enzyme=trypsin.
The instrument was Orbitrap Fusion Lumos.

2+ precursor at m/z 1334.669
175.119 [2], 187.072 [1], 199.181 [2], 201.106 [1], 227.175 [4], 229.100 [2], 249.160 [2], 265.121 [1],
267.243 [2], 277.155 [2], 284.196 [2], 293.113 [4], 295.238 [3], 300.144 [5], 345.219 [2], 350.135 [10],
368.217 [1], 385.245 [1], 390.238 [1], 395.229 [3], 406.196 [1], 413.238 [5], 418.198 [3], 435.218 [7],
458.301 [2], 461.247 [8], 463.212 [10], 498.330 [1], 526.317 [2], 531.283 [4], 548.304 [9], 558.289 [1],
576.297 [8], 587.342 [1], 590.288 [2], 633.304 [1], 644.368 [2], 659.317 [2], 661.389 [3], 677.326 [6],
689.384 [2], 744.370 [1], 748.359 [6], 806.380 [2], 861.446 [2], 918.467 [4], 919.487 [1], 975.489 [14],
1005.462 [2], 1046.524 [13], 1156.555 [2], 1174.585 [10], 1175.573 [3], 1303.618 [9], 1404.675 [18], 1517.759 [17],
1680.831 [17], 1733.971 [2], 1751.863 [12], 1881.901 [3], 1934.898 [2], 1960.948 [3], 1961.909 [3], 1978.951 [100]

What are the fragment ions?
y14 (1404.675) | y15 (1517.759) | y16 (1680.831) | y10 (975.489) | y11 (1046.524) | y17 (1751.863) | y12 (1174.585) | int YEG (350.135) | y13 (1303.618) | b5 (576.297) | y4 (461.247) | y7 (748.359) | y6 (677.326) | int YE (293.113) | y9 (918.467) | b2 (227.175) | a6 (661.389) | y8 (861.446) | a2 (199.181) | int LY (277.155) | int PM (229.100) | b6 (689.384) | y5 (590.288) | y1 (175.119) | int LY-CO (249.160) | y6-H2O (659.317) | int LYE (406.196) | int YE-CO (265.121) | b3 (390.238) | b5-H2O (558.289) | int PM-CO (201.106) | int EG (187.072)

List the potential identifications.
LLYEGIPMAYLTEQAGGLASEGTQR (confidence 0.99)